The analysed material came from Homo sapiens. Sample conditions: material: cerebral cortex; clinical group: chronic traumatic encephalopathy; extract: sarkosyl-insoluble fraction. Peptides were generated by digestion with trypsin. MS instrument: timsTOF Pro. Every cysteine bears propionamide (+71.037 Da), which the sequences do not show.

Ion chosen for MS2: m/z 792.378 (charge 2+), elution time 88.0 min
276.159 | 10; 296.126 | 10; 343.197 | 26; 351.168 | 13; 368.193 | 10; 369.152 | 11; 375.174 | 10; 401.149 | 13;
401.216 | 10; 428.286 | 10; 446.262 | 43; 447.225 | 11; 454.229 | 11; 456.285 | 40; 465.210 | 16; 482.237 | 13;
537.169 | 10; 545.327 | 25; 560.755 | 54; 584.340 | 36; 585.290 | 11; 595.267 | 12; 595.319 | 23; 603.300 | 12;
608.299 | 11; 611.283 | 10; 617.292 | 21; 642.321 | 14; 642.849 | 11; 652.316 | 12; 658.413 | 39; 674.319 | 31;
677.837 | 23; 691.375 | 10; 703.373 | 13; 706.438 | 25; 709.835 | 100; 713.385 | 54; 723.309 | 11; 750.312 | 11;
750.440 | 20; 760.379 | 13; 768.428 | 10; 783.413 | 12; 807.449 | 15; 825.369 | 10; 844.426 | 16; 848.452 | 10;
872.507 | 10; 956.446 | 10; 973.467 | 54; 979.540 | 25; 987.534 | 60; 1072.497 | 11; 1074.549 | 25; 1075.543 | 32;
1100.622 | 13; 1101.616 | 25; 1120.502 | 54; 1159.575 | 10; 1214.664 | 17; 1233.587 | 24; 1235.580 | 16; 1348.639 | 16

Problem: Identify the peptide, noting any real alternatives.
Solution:
#1 KDVLQEMEM(ox)LNAF (99%)

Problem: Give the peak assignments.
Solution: y3 = 351.168, y5 = 611.283, b3 = 343.197, b4 = 456.285, b5 = 584.340, b6 = 713.385, b7 = 844.426, b8 = 973.467, b9 = 1120.502, b9++ = 560.755, b10 = 1233.587, b10++ = 617.292, b11++ = 674.319, b12++ = 709.835, y4-NH3 = 447.225, y6-NH3 = 723.309, b8-NH3 = 956.446, a4 = 428.286, parent-CH4SO++ = 760.379, internal EMEM(ox) = 537.169

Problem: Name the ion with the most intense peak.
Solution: The peak at m/z 709.835 is the ion b12++, which here means the first 12 residues (KDVLQEMEMLNA), charge 2+.

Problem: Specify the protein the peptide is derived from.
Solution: Vesicle-fusing ATPase (NSF, P46459), residues 649 to 661.